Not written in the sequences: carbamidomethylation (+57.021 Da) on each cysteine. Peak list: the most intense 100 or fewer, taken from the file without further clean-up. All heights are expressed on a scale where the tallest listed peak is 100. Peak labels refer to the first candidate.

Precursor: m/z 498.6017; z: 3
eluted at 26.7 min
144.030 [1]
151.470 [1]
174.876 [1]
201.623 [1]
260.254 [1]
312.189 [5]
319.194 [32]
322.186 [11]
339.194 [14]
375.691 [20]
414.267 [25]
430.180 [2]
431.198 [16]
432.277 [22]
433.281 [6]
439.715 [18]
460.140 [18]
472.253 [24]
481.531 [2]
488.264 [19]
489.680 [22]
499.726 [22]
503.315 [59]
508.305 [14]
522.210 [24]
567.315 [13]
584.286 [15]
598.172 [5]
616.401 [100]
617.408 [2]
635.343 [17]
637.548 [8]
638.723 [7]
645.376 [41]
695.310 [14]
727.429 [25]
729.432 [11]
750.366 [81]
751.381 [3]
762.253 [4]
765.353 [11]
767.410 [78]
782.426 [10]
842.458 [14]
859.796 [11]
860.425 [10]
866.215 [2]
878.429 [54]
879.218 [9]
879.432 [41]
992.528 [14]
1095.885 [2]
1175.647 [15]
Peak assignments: {"319.19": "y3", "322.19": "b3", "375.69": "b7(2+)", "414.27": "y4-H2O", "431.20": "b8-NH3(2+)", "432.28": "y4", "433.28": "y4+i", "439.72": "b8(2+)", "503.32": "y5", "616.40": "y6", "617.41": "y6+i", "635.34": "b6", "727.43": "y7-NH3", "750.37": "b7", "842.46": "y8-NH3", "860.43": "b8-H2O", "878.43": "b8", "879.43": "b8+i", "1175.65": "b11"}
Possible peptides: {"AIHALEDQLALATK": "90%"}
Mods: none
Molecular formula: C66H112N18O21
Precursor error: -27.9 ppm
Share of listed intensity explained: 57%
Bond coverage: 7 of 13
Neutral mass: 1492.783 Da
Stretches of unproven order: A1-H3, A4-E6, A12-K14

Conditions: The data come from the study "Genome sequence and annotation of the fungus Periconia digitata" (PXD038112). Taxon: Periconia digitata. Protein digestion was performed with trypsin. Run on timsTOF Pro.